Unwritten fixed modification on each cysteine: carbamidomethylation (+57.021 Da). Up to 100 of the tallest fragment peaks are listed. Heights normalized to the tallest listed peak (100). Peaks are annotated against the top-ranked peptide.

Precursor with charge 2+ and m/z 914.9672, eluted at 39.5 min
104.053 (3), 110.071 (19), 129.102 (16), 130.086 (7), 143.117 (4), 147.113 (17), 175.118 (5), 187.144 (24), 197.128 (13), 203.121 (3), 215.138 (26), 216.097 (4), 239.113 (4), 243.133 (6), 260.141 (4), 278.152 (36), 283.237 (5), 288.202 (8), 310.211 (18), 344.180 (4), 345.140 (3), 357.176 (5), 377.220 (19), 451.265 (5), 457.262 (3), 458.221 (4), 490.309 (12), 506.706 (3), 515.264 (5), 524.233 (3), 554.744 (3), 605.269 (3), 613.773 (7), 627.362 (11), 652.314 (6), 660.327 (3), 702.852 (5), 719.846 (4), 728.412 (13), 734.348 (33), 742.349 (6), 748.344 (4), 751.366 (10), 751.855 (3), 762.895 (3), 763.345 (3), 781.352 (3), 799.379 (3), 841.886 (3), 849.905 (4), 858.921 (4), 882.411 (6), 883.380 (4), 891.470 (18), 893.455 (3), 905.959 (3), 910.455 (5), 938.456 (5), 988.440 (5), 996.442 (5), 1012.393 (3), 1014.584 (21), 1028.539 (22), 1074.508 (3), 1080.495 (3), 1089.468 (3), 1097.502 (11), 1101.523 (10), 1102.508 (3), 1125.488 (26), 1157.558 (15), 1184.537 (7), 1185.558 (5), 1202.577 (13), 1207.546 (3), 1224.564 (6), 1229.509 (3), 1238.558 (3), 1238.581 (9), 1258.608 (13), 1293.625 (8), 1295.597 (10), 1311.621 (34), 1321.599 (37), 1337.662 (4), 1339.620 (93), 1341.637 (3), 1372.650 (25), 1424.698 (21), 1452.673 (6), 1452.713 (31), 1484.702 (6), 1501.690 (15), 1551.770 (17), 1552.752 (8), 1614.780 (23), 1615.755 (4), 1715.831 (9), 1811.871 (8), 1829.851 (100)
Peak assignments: 147.113 [y1], 278.152 [y2], 377.220 [y3], 490.309 [y4], 627.362 [y5], 728.412 [y6], 891.470 [y7], 1028.539 [y8], 1157.558 [y9], 1258.608 [y10], 1372.650 [y11], 1501.690 [y12], 751.366 [y12 2+], 1614.780 [y13], 1715.831 [y14], 215.138 [b2], 457.262 [b4], 938.456 [b8], 1101.523 [b9], 1202.577 [b10], 1339.620 [b11], 1452.713 [b12], 1551.770 [b13], 129.102 [y1-H2O], 130.086 [y1-NH3], 260.141 [y2-H2O], 1484.702 [y12-NH3], 742.349 [y12-H2O 2+], 799.379 [y13-NH3 2+], 849.905 [y14-NH3 2+], 197.128 [b2-H2O], 310.211 [b3-H2O], 1184.537 [b10-H2O], 1185.558 [b10-NH3], 1321.599 [b11-H2O], 187.144 [a2], 910.455 [a8], 1311.621 [a11], 905.959 [precursor-H2O 2+], 216.097 [internal NT], 239.113 [internal TH], 243.133 [internal IE], 344.180 [internal TIE], 345.140 [internal ENT], 357.176 [internal IEN], 451.265 [internal THLV], 458.221 [internal TIEN], 104.053 [immonium M], 110.071 [immonium H]
Proposed peptide: ITIENTEHYTHLVMK
P(correct): 99%
Formula: C81H129N21O25S; Bond coverage: 14 of 14; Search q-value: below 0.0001; Observed mass: 1827.920 Da

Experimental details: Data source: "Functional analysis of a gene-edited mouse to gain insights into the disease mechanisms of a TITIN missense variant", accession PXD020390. Sample from Mus musculus. Sample details: material: heart. Protease used: trypsin. Instrument used: Q Exactive.